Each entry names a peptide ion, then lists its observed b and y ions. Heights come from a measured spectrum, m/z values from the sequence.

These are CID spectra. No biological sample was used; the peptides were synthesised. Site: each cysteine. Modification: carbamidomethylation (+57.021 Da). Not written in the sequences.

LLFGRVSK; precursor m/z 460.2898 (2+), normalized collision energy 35
147.113 21 y1
227.175 202 b2
234.145 15 y2
294.187 15 b5^2
333.213 13 y3
347.206 335 y6^2
374.244 18 b3
387.237 3 b7^2
403.748 212 y7^2
489.314 7 y4
546.336 174 y5
587.366 15 b5
686.435 33 b6
693.404 999 y6
773.467 85 b7
806.488 37 y7

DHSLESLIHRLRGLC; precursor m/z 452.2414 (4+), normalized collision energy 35
127.050 1 b2^2
170.566 47 b3^2
179.048 229 y1
227.108 34 b4^2
253.093 495 b2
253.131 495 y4^2
291.630 3 b5^2
292.133 101 y2
304.505 87 y7^3
309.673 5 y5^2
335.146 116 b6^2
340.125 190 b3
342.199 744 y8^3
344.842 22 b9^3
349.154 15 y3
448.230 3 b8^2
451.919 4 y11^3
453.209 94 b4
486.604 28 b12^3
489.614 45 y12^3
505.255 74 y4
505.611 82 b13^3
516.759 139 b9^2
564.310 417 y14^3
569.337 999 y9^2
582.252 708 b5
594.810 8 b10^2
618.339 78 y5
651.352 504 b11^2
669.284 871 b6
677.375 499 y11^2
729.402 15 b12^2
774.440 3 y6
777.433 2 y13^2
782.368 203 b7
895.452 109 b8
1032.511 29 b9

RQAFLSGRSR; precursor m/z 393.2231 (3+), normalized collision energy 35
131.579 2 y2^2
143.087 1 b2^2
175.119 99 y1
178.606 10 b3^2
209.630 5 y3^2
238.140 103 y4^2
252.140 40 b4^2
262.151 104 y2
281.656 81 y5^2
285.167 41 b2
308.682 17 b5^2
338.198 79 y6^2
352.198 61 b6^2
356.204 320 b3
380.709 22 b7^2
411.733 43 y7^2
418.252 3 y3
447.251 277 y8^2
475.274 109 y4
502.275 190 b9^2
503.272 883 b4
511.281 999 y9^2
562.306 107 y5
616.357 155 b5
675.390 26 y6
703.389 13 b6
760.410 10 b7
822.458 8 y7
893.495 5 y8

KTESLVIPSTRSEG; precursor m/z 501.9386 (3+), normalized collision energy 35
180.100 1 b3^2
205.082 2 y2
230.150 1 b2
275.135 2 y5^2
280.158 1 b5^2
292.114 4 y3
329.692 40 b6^2
367.177 999 y7^2
386.234 244 b7^2
423.719 63 y8^2
434.761 28 b8^2
446.225 27 b4
448.215 10 y4
478.277 14 b9^2
528.800 9 b10^2
549.263 11 y5
559.309 20 b5
573.312 3 y11^2
606.851 11 b11^2
636.295 24 y6
650.367 23 b12^2
658.377 383 b6
688.357 18 y13^2
733.348 406 y7
771.461 512 b7
846.432 5 y8
868.514 1 b8
955.546 1 b9
1058.584 1 y10

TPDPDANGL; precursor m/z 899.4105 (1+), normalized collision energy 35
303.166 4 y3
314.135 36 b3
374.203 6 y4
411.187 12 b4
489.230 4 y5
526.214 226 b5
586.283 999 y6
597.251 314 b6
701.310 213 y7
711.294 422 b7
768.316 140 b8
798.363 122 y8

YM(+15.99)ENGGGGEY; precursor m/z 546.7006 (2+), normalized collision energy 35
182.081 538 y1
311.106 98 b2
311.124 98 y2
368.145 77 y3
425.167 145 y4
440.149 221 b3
482.188 149 y5
539.210 169 y6
554.192 78 b4
611.213 102 b5
653.253 182 y7
668.234 163 b6
725.256 104 b7
782.277 87 b8
782.295 87 y8
911.320 999 b9
929.331 12 y9

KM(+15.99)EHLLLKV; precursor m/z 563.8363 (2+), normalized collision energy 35
236.678 6 y4^2
246.181 91 y2
276.138 15 b2
293.220 4 y5^2
328.165 24 b5^2
359.265 59 y3
361.750 24 y6^2
384.707 46 b6^2
405.180 25 b3
441.249 91 b7^2
472.349 82 y4
499.789 133 y8^2
505.297 999 b8^2
542.239 113 b4
585.433 19 y5
655.323 69 b5
722.492 35 y6
768.407 139 b6
851.535 41 y7
881.491 442 b7
998.570 95 y8
1009.586 7 b8

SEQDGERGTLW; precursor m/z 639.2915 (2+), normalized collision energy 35
205.097 250 y1
217.082 49 b2
318.181 214 y2
345.140 34 b3
381.201 1 y6^2
419.229 11 y3
430.181 11 b8^2
460.167 84 b4
467.225 6 y8^2
476.250 58 y4
480.704 36 b9^2
517.189 13 b5
531.254 440 y9^2
537.247 357 b10^2
595.775 10 y10^2
632.352 109 y5
646.231 14 b6
761.394 42 y6
802.333 163 b7
818.416 189 y7
859.354 42 b8
933.442 203 y8
960.402 355 b9
1061.501 116 y9
1073.486 999 b10
1190.544 1 y10

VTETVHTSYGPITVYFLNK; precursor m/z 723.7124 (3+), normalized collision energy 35
261.156 65 y2
261.158 65 y4^2
330.166 23 b3
334.174 9 b6^2
342.689 5 y5^2
374.240 58 y3
392.224 12 y6^2
428.214 41 b8^2
431.214 34 b4
442.747 52 y7^2
499.289 11 y8^2
509.746 98 b9^2
521.308 216 y4
530.282 67 b5
538.256 147 b10^2
547.816 467 y9^2
576.327 483 y10^2
586.783 140 b11^2
643.325 774 b12^2
657.858 195 y11^2
667.341 177 b6
684.372 999 y5
693.849 377 b13^2
701.374 679 y12^2
743.383 169 b14^2
751.898 113 y13^2
768.389 87 b7
783.440 464 y6
820.428 145 y14^2
824.914 198 b15^2
855.421 103 b8
869.962 107 y15^2
884.488 963 y7
920.486 190 y16^2
954.991 96 b17^2
997.572 97 y8
1012.012 102 b18^2
1018.484 334 b9
1075.505 323 b10
1094.625 149 y9
1151.646 158 y10
1172.558 15 b11
1285.642 71 b12
1314.709 18 y11
1386.690 8 b13
1485.758 12 b14
1502.789 8 y13
1648.822 4 b15

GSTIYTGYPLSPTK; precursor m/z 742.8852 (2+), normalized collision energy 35
246.108 71 b3
248.160 24 y2
345.213 82 y3
359.193 388 b4
403.226 33 y7^2
432.245 289 y4
482.261 67 y9^2
522.256 289 b5
545.329 103 y5
563.793 131 y10^2
623.304 385 b6
642.382 999 y6
670.858 317 y12^2
680.325 449 b7
714.374 497 y13^2
805.445 326 y7
843.388 693 b8
862.467 595 y8
940.441 85 b9
963.515 700 y9
1053.525 838 b10
1126.578 875 y10
1140.557 257 b11
1237.610 62 b12
1338.658 97 b13
1340.710 17 y12

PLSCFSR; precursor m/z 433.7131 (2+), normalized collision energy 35
175.119 9 y1
211.144 185 b2
262.151 18 y2
285.129 2 y4^2
298.176 40 b3
328.645 5 y5^2
385.187 10 y6^2
409.219 38 y3
458.207 9 b4
569.250 79 y4
605.275 5 b5
656.282 999 y5
692.307 6 b6
769.366 143 y6

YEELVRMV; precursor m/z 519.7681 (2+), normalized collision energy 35
249.127 134 y2
293.113 585 b2
309.194 2 y5^2
373.715 29 y6^2
395.708 137 b6^2
405.228 464 y3
422.156 281 b3
438.236 10 y7^2
461.229 307 b7^2
504.296 451 y4
535.240 182 b4
617.380 345 y5
634.308 185 b5
746.423 999 y6
790.409 290 b6
875.466 49 y7
921.450 91 b7

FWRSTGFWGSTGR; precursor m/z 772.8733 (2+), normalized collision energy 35
232.140 10 y2
332.164 16 y6^2
333.188 50 y3
334.155 160 b2
368.182 84 b6^2
420.220 86 y4
434.209 13 y8^2
477.242 214 y5
490.256 209 b3
528.249 68 y10^2
534.756 35 b8^2
563.267 59 b9^2
577.288 141 b4
606.299 251 y11^2
657.307 203 b11^2
663.321 359 y6
678.336 205 b5
699.339 315 y12^2
735.357 231 b6
810.389 142 y7
867.411 305 y8
882.426 268 b7
968.458 336 y9
1055.490 999 y10
1068.505 406 b8
1125.526 305 b9
1211.592 35 y11
1212.558 133 b10
1313.606 100 b11
1370.628 201 b12
1397.671 109 y12